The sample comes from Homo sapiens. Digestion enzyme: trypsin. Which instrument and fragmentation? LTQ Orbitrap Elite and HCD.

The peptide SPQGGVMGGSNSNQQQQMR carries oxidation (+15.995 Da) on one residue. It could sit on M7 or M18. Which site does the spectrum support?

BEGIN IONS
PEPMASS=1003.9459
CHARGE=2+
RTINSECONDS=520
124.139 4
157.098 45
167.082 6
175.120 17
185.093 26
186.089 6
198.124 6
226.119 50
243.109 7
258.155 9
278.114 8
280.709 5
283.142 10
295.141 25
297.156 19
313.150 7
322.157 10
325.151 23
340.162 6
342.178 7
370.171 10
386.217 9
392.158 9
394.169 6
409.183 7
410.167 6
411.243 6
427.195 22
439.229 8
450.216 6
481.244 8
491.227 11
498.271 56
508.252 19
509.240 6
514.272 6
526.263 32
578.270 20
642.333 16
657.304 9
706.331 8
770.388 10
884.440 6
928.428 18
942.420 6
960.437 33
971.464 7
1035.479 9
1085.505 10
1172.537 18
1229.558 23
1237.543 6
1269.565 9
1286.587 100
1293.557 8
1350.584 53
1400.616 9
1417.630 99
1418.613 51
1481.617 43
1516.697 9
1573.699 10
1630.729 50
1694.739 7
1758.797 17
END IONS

The ion evidence from y2 at 322.157, y4 at 578.270 and y12 at 1350.584 matches a modified M18 and not a modification on M7. The position is M18, as in SPQGGVMGGSNSNQQQQM(+15.99)R.

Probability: 0.99
Fragment ions:
- a2, 157.098
- b2-H2O, 167.082
- y1, 175.120
- b2, 185.093
- int QGG, 243.109
- y2-CH4SO, 258.155
- int PQG, 283.142
- b3-H2O, 295.141
- b3, 313.150
- y2, 322.157
- int PQGG, 340.162
- a4, 342.178
- b4, 370.171
- y3-CH4SO, 386.217
- b5-H2O, 409.183
- b5-NH3, 410.167
- b5, 427.195
- int PQGGV, 439.229
- y3, 450.216
- a6, 498.271
- b6-H2O, 508.252
- b6-NH3, 509.240
- y4-CH4SO, 514.272
- b6, 526.263
- y4, 578.270
- y5-CH4SO, 642.333
- b7, 657.304
- y5, 706.331
- y6-CH4SO, 770.388
- y7-CH4SO, 884.440
- y18-CH4SO++, 928.428
- y18++, 960.437
- y8-CH4SO, 971.464
- y8, 1035.479
- y9-CH4SO, 1085.505
- y10-CH4SO, 1172.537
- y11-CH4SO, 1229.558
- y12-CH4SO, 1286.587
- y11, 1293.557
- y12, 1350.584
- y13-CH4SO, 1417.630
- y13, 1481.617
- y14-CH4SO, 1516.697
- y16-CH4SO, 1630.729
- y16, 1694.739
- y17-CH4SO, 1758.797